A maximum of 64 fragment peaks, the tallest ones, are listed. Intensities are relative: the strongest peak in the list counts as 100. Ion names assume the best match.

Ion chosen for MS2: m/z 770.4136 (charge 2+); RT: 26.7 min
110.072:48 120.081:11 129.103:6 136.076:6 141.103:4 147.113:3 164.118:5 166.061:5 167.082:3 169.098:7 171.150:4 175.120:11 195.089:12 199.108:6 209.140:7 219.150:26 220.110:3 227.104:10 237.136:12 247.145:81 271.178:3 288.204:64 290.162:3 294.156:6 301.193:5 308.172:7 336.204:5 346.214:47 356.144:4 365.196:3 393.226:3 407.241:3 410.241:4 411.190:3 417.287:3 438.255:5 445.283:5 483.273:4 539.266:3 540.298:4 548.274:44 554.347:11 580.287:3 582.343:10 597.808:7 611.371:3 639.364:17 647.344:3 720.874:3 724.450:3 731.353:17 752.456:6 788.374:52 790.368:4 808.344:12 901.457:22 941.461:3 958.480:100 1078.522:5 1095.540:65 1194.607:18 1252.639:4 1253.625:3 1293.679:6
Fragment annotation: 958.480 -> y9, 247.145 -> b2, 1095.540 -> y10, 288.204 -> y2, 788.374 -> y7, 110.072 -> immonium H, 346.214 -> b3, 548.274 -> y10^2, 219.150 -> a2, 901.457 -> y8, 1194.607 -> y11, 731.353 -> y6, 639.364 -> b6, 237.136 -> VH internal, 195.089 -> HG internal, 175.120 -> y1, 554.347 -> a5, 120.081 -> immonium F, 582.343 -> b5, 597.808 -> y11^2, 209.140 -> VH-CO internal, 308.172 -> HGI internal, 169.098 -> PA internal, 294.156 -> VHG internal, 1293.679 -> y12, 445.283 -> b4, 336.204 -> VVH internal, 1078.522 -> y10-NH3, 483.273 -> FVVH internal, 141.103 -> PA-CO internal, 941.461 -> y9-NH3, 365.196 -> HGIG internal, 417.287 -> a4, 720.874 -> y13^2, 647.344 -> y12^2, 407.241 -> VHGI internal, 271.178 -> y2-NH3, 539.266 -> y10-H2O^2, 393.226 -> VVHG internal, 611.371 -> a6
Possible peptides:
- VFVVHGIGPAC(cam)DLR: 0.99
Modifications: carbamidomethylation on C11
Molecular formula: C69H110N20O18S
Calculated monoisotopic mass: 1538.8028 Da
Error: +6.4 ppm
Explained intensity: 87%
Cleavages seen: 10 of 13
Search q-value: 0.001
From protein: Triacylglycerol hydrolase DDHD2 (DDHD2, O94830)
Taxon: Homo sapiens
Observed mass: 1538.813 Da
Order not fixed by the main ion series: P9-D12

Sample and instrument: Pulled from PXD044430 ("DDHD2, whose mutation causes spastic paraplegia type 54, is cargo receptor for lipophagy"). The biological source of the sample is Homo sapiens. Conditions of this sample: strain: 293T; material: cell lysate; genotype: FLAG-DDHD2 overexpression; treatment: oleic acid; extract: anti-FLAG immunoprecipitation. The protease used was trypsin. Instrument: Orbitrap Fusion Lumos, HCD.